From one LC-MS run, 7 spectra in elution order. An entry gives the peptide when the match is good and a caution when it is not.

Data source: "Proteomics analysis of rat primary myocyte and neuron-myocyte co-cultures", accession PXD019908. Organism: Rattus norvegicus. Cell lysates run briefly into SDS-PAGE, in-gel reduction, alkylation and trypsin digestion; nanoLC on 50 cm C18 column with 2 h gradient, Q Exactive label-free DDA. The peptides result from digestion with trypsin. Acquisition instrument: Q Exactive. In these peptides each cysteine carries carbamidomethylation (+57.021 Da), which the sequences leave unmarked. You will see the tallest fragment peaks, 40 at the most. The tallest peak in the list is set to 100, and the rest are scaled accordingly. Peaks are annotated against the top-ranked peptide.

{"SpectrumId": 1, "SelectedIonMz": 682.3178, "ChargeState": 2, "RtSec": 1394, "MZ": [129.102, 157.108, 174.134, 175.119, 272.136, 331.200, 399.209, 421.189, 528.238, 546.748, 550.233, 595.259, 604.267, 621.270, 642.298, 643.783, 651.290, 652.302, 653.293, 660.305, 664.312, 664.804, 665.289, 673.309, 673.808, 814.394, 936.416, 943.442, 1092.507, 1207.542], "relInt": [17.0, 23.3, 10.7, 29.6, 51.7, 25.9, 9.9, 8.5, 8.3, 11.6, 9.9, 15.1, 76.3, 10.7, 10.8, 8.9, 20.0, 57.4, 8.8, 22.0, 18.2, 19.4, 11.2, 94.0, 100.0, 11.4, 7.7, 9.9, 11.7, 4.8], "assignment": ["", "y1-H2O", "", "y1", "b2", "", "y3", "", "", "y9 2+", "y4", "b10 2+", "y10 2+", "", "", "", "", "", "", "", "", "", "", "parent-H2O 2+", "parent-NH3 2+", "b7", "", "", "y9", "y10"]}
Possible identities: {"RDQALTEEHSR with a sodium ion in place of a proton (+21.982 Da) (unlocalised)": 0.90}

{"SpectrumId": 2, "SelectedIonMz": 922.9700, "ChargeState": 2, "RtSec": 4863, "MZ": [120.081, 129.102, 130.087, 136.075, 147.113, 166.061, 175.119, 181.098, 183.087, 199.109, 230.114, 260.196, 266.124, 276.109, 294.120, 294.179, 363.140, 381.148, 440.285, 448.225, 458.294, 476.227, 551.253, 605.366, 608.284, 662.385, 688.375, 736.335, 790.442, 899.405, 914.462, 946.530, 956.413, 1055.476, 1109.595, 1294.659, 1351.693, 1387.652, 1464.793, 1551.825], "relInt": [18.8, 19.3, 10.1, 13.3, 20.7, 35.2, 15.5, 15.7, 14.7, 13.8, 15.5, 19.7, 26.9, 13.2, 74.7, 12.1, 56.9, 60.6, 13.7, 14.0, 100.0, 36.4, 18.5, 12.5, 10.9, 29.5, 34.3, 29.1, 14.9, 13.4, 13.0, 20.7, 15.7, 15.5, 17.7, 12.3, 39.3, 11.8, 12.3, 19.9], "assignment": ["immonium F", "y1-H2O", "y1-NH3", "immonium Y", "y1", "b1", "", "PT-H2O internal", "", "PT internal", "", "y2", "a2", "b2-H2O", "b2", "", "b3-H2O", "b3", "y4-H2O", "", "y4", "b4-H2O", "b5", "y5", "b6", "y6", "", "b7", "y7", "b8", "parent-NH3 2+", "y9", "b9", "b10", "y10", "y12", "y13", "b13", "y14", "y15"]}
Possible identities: {"(fo)-HQSLGGQYGVQGFPTIK": 0.90}
Calculated monoisotopic mass: 1843.9217 Da; Precursor error: +2.0 ppm; Share of listed intensity explained: 89%

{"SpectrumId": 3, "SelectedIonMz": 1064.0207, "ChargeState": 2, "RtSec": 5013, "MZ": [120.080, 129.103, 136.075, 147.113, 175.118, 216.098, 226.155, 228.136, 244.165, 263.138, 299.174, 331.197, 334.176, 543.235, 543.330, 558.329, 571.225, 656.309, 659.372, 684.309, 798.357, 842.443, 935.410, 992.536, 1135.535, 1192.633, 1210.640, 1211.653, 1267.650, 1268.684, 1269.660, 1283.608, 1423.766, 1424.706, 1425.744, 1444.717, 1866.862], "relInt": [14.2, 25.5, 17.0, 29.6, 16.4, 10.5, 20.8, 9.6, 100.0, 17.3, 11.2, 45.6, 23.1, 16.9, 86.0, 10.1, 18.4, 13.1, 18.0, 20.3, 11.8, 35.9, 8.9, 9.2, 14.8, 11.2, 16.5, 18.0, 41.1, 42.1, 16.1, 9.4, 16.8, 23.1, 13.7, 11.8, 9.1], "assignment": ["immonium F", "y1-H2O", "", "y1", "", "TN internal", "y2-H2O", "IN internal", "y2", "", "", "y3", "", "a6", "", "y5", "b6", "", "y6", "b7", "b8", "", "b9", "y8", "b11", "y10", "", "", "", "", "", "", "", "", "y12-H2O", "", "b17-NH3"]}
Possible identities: {"FN(deam)GGGHINHSIFWTNLSPK": 0.90}
Calculated monoisotopic mass: 2126.0334 Da; Precursor error: -3.1 ppm; Share of listed intensity explained: 50%

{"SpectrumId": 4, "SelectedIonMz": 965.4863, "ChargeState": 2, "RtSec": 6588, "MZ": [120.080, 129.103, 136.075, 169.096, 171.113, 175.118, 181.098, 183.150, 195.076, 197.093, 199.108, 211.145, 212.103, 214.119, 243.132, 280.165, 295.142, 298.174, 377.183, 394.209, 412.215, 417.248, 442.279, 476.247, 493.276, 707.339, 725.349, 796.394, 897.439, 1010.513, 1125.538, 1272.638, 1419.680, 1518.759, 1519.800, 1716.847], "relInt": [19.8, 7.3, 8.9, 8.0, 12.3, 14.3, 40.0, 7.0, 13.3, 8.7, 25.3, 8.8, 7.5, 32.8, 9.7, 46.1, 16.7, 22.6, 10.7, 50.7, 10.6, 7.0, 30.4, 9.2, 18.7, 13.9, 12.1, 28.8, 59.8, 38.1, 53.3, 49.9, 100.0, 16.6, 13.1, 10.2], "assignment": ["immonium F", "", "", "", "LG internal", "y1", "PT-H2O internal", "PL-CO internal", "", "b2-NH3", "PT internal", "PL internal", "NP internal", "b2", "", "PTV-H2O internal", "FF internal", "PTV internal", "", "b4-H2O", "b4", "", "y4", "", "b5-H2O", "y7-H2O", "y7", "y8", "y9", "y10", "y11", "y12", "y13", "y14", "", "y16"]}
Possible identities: {"VNPTVFFDITAD(-h2o)GEPLGR": 0.80, "VNPTVFFDITADGE(-h2o)PLGR": 0.05, "none of these": 0.15}

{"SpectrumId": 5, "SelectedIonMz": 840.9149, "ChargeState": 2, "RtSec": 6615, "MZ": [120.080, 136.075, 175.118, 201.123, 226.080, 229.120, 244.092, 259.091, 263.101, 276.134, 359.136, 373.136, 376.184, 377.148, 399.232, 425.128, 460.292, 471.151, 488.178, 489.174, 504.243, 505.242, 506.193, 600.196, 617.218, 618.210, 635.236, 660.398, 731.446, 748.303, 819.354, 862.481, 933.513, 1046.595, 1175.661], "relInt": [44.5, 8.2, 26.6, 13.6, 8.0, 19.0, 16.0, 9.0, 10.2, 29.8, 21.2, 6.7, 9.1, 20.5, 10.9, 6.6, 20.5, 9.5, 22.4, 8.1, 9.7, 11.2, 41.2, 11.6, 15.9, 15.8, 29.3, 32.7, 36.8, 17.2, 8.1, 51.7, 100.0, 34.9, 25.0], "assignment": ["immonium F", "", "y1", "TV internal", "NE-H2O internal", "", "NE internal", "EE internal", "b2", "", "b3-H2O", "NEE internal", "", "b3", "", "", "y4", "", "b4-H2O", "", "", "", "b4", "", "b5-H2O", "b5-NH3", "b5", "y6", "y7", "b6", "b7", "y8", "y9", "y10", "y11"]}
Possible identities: {"(fo)-FSNEEIAMATVTALR": 0.85, "none of these": 0.15}
Calculated monoisotopic mass: 1679.8189 Da; Precursor error: -2.2 ppm; Share of listed intensity explained: 82%

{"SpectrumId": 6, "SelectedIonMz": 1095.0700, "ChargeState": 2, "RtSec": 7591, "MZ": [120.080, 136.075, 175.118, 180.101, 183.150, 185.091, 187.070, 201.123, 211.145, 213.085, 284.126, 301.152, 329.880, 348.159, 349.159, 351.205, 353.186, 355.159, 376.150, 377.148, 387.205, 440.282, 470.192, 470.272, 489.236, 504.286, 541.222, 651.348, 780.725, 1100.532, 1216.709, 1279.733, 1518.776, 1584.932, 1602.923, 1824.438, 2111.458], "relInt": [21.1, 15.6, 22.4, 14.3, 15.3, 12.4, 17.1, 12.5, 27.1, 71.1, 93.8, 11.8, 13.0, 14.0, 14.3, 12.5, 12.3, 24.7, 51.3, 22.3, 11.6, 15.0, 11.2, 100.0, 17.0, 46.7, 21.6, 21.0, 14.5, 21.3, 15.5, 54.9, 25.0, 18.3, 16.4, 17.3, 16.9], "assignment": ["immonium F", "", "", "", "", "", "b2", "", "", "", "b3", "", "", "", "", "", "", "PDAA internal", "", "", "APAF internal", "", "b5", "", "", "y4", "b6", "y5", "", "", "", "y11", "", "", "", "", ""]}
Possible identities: {"GEPDAAPLSAPAFSLIFPM(ox)LK selected as M+1": 0.75, "GEPDAAPLSAPAFSLIFP(ox)MLK selected as M+1": 0.15}

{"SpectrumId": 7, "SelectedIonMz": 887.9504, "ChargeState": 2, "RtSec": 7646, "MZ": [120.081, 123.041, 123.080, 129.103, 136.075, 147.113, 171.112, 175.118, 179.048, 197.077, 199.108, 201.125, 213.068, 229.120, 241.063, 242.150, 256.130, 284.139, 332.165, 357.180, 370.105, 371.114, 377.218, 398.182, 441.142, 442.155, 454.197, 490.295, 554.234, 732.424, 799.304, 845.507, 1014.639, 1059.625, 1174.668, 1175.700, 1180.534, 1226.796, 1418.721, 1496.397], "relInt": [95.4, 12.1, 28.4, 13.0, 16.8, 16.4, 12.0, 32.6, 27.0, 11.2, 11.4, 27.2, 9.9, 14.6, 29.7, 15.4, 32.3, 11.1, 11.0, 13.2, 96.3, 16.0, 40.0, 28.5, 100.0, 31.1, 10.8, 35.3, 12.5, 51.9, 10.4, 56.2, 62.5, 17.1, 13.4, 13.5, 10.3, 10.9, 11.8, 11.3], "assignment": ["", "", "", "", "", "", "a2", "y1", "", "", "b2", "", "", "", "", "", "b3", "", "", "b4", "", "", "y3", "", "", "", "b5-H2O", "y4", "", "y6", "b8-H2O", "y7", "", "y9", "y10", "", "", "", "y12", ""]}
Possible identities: {"(fo)-GLGTDEDTLIEILTTR": 0.85, "none of these": 0.15}
Calculated monoisotopic mass: 1773.8996 Da; Precursor error: -7.5 ppm; Share of listed intensity explained: 32%